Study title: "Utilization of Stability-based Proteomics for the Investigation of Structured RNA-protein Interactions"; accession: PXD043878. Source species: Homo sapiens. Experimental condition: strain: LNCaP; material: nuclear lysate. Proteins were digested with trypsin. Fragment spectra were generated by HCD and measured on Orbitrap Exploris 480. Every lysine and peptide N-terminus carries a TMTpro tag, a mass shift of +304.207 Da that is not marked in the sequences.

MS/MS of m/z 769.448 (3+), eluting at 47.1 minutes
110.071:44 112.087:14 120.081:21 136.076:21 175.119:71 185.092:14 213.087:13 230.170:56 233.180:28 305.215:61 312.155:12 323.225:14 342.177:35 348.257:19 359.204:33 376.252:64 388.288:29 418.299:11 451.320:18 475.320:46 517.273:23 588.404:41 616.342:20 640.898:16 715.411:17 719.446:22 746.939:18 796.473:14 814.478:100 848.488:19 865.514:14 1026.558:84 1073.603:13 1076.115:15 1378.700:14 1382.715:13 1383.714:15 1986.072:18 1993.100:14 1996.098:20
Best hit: AVLMEKPDVVVGTPSR (99%)
Calculated mass: 2305.3325 Da
Share of listed intensity explained: 67%
Cleavages seen: 12 of 15
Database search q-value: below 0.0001
From protein: Probable ATP-dependent RNA helicase DDX56 (DDX56, Q9NY93)
Ions assigned: 112.087 = imm. R-NH3 | 175.119 = y1 | 185.092 = PS internal | 213.087 = PD internal | 305.215 = tag ion | 312.155 = PDV internal | 342.177 = y3-NH3 | 348.257 = a1 | 359.204 = y3 | 376.252 = b1 | 475.320 = b2 | 517.273 = y5 | 588.404 = b3 | 616.342 = y6 | 640.898 = b6++ | 715.411 = y7 | 719.446 = b4 | 746.939 = b8++ | 796.473 = b9++ | 814.478 = y8 | 848.488 = b5 | 1026.558 = y10